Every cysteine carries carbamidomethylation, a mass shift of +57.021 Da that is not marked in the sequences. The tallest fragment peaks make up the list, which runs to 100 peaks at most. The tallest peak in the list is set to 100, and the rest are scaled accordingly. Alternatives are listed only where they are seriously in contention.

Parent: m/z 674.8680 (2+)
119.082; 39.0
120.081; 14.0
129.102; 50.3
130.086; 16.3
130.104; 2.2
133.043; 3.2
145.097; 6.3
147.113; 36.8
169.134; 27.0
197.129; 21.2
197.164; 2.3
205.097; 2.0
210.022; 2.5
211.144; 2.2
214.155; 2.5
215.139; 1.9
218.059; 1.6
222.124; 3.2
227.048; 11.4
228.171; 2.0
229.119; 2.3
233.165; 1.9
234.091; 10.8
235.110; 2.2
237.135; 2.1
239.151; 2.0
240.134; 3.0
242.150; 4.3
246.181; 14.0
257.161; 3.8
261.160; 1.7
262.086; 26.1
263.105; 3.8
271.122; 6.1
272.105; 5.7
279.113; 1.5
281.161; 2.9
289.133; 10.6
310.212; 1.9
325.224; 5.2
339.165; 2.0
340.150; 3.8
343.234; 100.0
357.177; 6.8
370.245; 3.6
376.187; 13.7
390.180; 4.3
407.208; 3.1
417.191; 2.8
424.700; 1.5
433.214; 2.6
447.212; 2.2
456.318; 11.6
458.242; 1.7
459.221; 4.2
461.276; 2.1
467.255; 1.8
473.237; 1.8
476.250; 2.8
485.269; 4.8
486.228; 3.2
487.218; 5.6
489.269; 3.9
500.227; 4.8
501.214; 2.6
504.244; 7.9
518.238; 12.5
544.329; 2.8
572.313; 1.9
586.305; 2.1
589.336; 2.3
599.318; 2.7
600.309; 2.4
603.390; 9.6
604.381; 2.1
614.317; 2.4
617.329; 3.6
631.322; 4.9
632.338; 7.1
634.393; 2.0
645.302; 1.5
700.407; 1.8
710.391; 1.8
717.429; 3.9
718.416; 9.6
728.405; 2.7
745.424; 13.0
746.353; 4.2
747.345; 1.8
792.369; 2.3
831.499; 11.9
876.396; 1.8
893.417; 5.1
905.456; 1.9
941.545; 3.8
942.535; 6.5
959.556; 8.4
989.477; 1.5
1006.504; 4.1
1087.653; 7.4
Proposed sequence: TCKQLDFLPVK (confident)
Calculated monoisotopic mass: 1347.7221 Da
Share of listed intensity explained: 73%
Cleavages seen: 9 of 10
Stretches of unproven order: T1-C2
Explained peaks:
y1 147.113
y2 246.181
y3 343.234
y4 456.318
y5 603.390
y6 718.416
y7 831.499
y8 959.556
y9 1087.653
y9++ 544.329
b2 262.086
b3 390.180
b4 518.238
b5 631.322
b6 746.353
b7 893.417
b7++ 447.212
b8 1006.504
y1-H2O 129.102
y1-NH3 130.086
y2-H2O 228.171
y3-H2O 325.224
y6-H2O 700.407
y8-H2O 941.545
y8-NH3 942.535
b4-H2O 500.227
b4-NH3 501.214
b7-NH3 876.396
b8-NH3 989.477
a2 234.091
int. PV-CO 169.134
int. PV 197.129
int. LP 211.144
int. QL-CO 214.155
int. LD 229.119
int. FL-CO 233.165
int. QL 242.150
int. KQ 257.161
int. FL 261.160
int. CK 289.133
int. LPV 310.212
int. QLD 357.177
int. KQL 370.245
int. LDF 376.187
int. CKQ 417.191
int. DFLP 473.237
int. KQLD 485.269
int. LDFL 489.269
int. QLDF 504.244
imm(F) 120.081
imm(C(cam)) 133.043
y1-H2O iso1 130.104

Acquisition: Conditions of this sample: run type: standard. Note that fragmentation was by HCD. Source: synthetic peptides.